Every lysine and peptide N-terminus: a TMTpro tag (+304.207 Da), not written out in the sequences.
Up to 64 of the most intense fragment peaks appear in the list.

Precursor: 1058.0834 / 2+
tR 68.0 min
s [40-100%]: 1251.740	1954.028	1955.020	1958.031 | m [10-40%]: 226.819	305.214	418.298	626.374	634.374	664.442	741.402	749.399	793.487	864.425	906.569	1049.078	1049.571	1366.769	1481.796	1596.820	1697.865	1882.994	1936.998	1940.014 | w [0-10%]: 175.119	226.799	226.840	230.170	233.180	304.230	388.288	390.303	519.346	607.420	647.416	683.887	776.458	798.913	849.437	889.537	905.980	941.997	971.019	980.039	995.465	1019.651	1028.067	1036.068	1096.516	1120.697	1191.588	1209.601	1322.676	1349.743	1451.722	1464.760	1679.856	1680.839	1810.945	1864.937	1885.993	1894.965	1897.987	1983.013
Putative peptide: LTDDDMTIIEGKR
Estimated confidence: secure
Chemical formula: C78[13C]14H157N19[15N]4O30S; Calculated mass: 2114.1539 Da; Mass error: -0.8 ppm; Cleavages seen: 12 of 12; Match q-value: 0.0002
Fragment annotation: [(175.119, "y1 +R"), (607.420, "y2 +K"), (664.442, "y3 +G"), (793.487, "y4 +E"), (906.569, "y5 +I"), (1019.651, "y6 +I"), (1120.697, "y7 +T"), (1251.740, "y8 +M"), (626.374, "y8²⁺"), (1366.769, "y9 +D"), (683.887, "y9²⁺"), (1481.796, "y10 +D"), (741.402, "y10²⁺"), (1596.820, "y11 +D"), (798.913, "y11²⁺"), (1697.865, "y12 +T"), (849.437, "y12²⁺"), (418.298, "b1 +L"), (519.346, "b2 +T"), (634.374, "b3 +D"), (749.399, "b4 +D"), (864.425, "b5 +D"), (995.465, "b6 +M"), (1096.516, "b7 +T"), (1209.601, "b8 +I"), (1322.676, "b9 +I"), (1451.722, "b10 +E"), (971.019, "b12²⁺ +GK"), (647.416, "y3-NH3"), (776.458, "y4-NH3"), (889.537, "y5-NH3"), (1349.743, "y9-NH3"), (1464.760, "y10-NH3"), (1679.856, "y12-H2O"), (1680.839, "y12-NH3"), (1191.588, "b8-H2O"), (390.303, "a1"), (1049.078, "prec-H2O²⁺"), (1049.571, "prec-NH3²⁺"), (305.214, "intact tag")]

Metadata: Enzyme: trypsin. The instrument used was Orbitrap Fusion Lumos.